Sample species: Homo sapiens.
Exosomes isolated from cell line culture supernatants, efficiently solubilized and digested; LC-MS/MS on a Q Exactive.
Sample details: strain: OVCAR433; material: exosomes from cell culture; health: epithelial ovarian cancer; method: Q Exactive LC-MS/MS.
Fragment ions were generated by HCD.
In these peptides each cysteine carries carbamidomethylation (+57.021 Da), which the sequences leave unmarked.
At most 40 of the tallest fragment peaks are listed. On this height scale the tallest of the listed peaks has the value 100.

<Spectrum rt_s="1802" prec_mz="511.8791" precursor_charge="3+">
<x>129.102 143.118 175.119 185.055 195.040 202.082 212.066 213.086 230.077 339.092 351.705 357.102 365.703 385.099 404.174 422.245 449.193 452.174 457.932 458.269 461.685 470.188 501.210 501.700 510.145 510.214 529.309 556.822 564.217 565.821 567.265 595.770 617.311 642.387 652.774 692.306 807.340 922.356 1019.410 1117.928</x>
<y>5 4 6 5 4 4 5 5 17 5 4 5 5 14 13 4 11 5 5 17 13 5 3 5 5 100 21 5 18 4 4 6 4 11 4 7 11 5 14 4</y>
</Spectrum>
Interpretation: DNDGIPDDKDNCR (confident, 99%)
Modified residues: only the fixed ones
Theoretical neutral mass: 1532.6161 Da
Precursor mass error: -0.4 ppm
Bonds covered: 8 of 12
From protein: Thrombospondin-1 (THBS1, P07996)
Position in protein: 899-911
Organism: Homo sapiens
Neutral mass: 1532.615 Da
Residues whose order the peaks leave open: D1-N2, D3-I5, N11-C12
Fragment assignments:
510.214	y8++
564.217	y4
230.077	b2
1019.410	y8
385.099	b4-NH3
404.174	y6++
461.685	y7++
807.340	y6
449.193	y3
692.306	y5
175.119	y1
212.066	b2-H2O
501.700	y8-NH3++
922.356	y7
213.086	internal PD
652.774	y11++
202.082	a2
501.210	y8-H2O++